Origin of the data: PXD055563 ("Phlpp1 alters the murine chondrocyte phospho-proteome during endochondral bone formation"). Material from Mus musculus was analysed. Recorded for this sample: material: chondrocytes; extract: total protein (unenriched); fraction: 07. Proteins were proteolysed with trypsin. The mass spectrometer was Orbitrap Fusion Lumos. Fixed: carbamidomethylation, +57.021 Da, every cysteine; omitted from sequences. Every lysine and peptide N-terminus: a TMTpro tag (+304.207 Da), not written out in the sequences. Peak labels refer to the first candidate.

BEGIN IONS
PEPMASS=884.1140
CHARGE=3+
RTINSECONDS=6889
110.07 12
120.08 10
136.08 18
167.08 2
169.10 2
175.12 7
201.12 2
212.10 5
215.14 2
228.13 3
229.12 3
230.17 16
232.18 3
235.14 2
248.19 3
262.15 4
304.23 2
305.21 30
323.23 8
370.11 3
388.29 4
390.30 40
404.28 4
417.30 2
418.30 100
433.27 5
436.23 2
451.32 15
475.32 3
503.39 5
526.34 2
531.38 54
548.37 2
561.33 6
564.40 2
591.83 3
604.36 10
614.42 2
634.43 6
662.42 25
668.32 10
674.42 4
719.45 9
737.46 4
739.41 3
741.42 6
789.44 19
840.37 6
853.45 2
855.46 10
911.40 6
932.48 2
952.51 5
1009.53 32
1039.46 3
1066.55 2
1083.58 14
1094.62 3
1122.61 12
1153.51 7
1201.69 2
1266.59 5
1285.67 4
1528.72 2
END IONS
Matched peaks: y1 at 175.12, y3 at 436.23, y5 at 668.32, y7 at 840.37, y8 at 911.40, y9 at 1039.46, y10 at 1153.51, y11 at 1266.59, y13 at 1528.72, b1 at 433.27, b2 at 561.33, b3 at 674.42, b4 at 789.44, b5 at 952.51, b6 at 1009.53, b7 at 1122.61, b8 at 1285.67, a7 at 1094.62, immonium F at 120.08, immonium Y at 136.08, tag ion at 305.21
Assignment: QQLDYGIYVINQAGDTMFNR (0.99)
Chemical formula: C111[13C]7H181N29[15N]2O36S
Precursor mass error: +0.8 ppm
Matched intensity: 32%
Bonds covered: 16 of 19
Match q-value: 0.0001
Protein: Beta-1,4-galactosyltransferase 1 (B4galt1, P15535)
Neutral mass: 2649.320 Da